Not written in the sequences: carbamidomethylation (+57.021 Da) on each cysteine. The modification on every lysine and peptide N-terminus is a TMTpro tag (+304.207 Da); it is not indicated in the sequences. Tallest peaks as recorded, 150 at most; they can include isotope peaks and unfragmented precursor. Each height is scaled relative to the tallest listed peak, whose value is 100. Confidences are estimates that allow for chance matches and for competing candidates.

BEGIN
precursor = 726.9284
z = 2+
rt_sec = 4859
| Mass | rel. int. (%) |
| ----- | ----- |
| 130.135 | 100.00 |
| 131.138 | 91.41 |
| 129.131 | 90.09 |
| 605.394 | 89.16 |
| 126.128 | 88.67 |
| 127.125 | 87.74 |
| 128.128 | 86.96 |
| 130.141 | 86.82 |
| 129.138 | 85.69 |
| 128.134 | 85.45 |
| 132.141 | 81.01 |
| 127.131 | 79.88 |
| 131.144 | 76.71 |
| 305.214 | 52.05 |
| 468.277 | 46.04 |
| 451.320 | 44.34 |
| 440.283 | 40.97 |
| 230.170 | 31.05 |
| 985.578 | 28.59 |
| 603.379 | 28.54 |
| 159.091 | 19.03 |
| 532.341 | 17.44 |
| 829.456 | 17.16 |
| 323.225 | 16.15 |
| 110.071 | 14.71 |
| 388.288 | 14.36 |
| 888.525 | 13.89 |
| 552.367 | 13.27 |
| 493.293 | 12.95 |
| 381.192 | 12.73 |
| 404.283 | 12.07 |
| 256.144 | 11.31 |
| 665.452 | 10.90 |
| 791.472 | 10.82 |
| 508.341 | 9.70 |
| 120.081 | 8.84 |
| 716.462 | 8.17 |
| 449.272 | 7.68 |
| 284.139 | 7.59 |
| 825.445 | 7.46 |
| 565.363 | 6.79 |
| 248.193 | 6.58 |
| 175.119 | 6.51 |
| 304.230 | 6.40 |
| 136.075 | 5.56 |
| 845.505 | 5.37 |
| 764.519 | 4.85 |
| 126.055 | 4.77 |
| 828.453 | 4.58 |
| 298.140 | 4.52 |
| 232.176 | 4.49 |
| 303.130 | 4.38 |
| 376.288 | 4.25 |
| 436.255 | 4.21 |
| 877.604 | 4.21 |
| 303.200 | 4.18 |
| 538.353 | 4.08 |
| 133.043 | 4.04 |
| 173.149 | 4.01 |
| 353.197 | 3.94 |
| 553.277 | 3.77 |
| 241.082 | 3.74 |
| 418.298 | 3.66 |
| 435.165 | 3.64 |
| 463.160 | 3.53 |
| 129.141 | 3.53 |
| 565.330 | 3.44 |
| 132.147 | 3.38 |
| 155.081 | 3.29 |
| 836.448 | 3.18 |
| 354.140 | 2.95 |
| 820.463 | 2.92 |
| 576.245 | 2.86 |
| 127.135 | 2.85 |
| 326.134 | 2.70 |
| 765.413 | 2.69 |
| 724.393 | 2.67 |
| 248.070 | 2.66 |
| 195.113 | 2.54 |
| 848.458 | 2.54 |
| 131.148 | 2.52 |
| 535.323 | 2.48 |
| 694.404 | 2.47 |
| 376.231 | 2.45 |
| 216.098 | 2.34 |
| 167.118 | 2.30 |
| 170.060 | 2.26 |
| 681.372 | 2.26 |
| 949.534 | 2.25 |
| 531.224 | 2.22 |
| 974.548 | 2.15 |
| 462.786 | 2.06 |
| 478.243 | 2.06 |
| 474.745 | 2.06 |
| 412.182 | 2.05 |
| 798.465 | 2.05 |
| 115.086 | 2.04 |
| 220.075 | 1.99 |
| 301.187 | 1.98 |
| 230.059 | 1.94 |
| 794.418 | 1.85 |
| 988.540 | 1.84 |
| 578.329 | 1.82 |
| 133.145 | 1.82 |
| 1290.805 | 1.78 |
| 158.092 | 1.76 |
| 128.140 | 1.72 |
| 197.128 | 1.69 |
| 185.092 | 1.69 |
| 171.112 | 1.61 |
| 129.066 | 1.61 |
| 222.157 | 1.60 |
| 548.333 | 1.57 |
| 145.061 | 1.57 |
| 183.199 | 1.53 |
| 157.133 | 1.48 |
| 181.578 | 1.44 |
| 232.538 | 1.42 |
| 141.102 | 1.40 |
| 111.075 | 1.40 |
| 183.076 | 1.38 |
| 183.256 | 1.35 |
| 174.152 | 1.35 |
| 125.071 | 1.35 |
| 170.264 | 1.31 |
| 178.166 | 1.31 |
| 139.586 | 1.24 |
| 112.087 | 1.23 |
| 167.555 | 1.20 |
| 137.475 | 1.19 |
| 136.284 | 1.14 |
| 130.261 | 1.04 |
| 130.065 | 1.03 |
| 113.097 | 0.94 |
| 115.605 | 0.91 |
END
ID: YPPWPGK (confident, 99%)
PTMs: only the fixed ones
Formula: C59[13C]14H107N11[15N]4O15
Calculated mass: 1451.8422 Da
Error: +0.0 ppm
Intensity explained: 78%
Order taken from the database: none
Peaks accounted for:
130.135 reporter
131.138 reporter
129.131 reporter
605.394 y3
126.128 reporter
127.125 reporter
128.128 reporter
130.141 reporter
129.138 reporter
128.134 reporter
132.141 reporter
127.131 reporter
131.144 reporter
305.214 tag ion
468.277 b1
451.320 y1
440.283 a1
985.578 y6
159.091 imm. W
888.525 y5
493.293 y6^2
381.192 internal PPW
256.144 internal PW-CO
791.472 y4
508.341 y2
284.139 internal PW
136.075 imm. Y
436.255 y5-NH3^2
129.141 reporter
565.330 b2
132.147 reporter
155.081 internal PG
820.463 a4
127.135 reporter
195.113 internal PP
848.458 b4
131.148 reporter
167.118 internal PP-CO
478.243 internal PPWP
133.145 reporter
128.140 reporter

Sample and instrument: The specimen is from Mus musculus. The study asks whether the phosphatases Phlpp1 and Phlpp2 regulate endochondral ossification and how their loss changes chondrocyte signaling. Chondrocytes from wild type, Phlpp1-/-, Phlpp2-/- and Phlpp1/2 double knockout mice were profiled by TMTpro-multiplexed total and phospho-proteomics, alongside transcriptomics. Sample details: material: chondrocytes; extract: total protein (unenriched); fraction: 07. Digestion was done with trypsin. The experiment used Orbitrap Fusion Lumos as its mass spectrometer.